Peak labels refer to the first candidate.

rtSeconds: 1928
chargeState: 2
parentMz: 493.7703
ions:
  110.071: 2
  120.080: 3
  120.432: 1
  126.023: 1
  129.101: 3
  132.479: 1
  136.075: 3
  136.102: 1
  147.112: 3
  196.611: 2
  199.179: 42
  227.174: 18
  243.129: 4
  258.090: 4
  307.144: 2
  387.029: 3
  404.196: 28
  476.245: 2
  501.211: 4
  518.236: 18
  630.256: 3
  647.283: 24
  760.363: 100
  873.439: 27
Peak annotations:
  147.112 y1
  307.144 y2
  404.196 y3
  518.236 y4
  647.283 y5
  760.363 y6
  873.439 y7
  227.174 b2
  129.101 y1-H2O
  501.211 y4-NH3
  630.256 y5-NH3
  199.179 a2
  258.090 int. PC[Carbamidomethyl]
Plausible peptides:
1. LLLENPC[Carbamidomethyl]K (confident, 99%)
Modified residues: carbamidomethylation on C7; Formula: C43H75N11O13S; Share of listed intensity explained: 92%; Backbone bonds with an ion: 7 of 7; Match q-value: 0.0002; From protein: Pipsqueak, isoform O (psq, A0A6M3Q7H0); Location: 63-70; Precursor neutral mass: 985.526 Da

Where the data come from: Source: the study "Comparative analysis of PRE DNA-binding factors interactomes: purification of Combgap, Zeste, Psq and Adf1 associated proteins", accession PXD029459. Organism of origin: Drosophila melanogaster. Recorded for this sample: strain: S2 cells; material: nuclear extract; extract: immunoprecipitation eluate. For digestion, trypsin was used. MS used: Orbitrap Fusion Lumos.